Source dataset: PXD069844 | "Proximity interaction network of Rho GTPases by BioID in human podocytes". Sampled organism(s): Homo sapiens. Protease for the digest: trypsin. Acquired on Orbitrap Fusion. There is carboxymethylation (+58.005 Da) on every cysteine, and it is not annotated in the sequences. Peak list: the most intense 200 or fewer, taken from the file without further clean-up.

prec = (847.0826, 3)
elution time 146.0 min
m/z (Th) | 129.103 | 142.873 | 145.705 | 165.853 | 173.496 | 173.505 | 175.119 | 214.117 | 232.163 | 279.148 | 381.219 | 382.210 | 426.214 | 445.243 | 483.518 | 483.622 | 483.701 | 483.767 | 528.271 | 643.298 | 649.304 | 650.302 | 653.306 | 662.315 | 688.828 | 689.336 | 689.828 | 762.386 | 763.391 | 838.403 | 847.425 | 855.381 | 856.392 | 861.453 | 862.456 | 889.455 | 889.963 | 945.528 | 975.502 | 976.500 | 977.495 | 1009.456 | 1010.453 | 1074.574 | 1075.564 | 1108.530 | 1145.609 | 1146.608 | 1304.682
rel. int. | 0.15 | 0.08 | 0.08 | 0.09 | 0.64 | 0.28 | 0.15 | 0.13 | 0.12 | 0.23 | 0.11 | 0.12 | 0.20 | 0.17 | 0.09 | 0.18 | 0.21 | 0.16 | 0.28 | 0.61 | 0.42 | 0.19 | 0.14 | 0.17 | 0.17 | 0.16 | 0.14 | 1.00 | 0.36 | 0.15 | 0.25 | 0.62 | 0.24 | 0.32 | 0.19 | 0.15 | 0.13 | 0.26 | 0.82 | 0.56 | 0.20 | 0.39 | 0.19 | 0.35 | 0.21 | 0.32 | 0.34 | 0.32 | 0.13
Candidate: [+27.9949]-EKLEDPDPGVQSAAVNVICELAR
Match probability: 85%
Alternatives: other 15%
PTMs: formylation on the N-terminus; Molecular formula: C107H175N29O40S; Calculated mass: 2538.2272 Da; Precursor error: -0.5 ppm; Bonds covered: 13 of 22
Fragment annotation: 175.119 y1, 649.304 y5, 762.386 y6, 861.453 y7, 975.502 y8, 1074.574 y9, 1145.609 y10, 528.271 b4, 643.298 b5, 855.381 b7, 1009.456 b9, 1108.530 b10, 662.315 b12++, 889.455 b17++, 381.219 b3-H2O, 653.306 b12-H2O++, 688.828 b13-H2O++, 382.210 internal PGVQ, 650.302 y5 iso1, 689.336 b13-H2O++ iso1, 763.391 y6 iso1, 856.392 b7 iso1, 862.456 y7 iso1, 889.963 b17++ iso1, 976.500 y8 iso1, 977.495 y8 iso2, 1010.453 b9 iso1, 1146.608 y10 iso1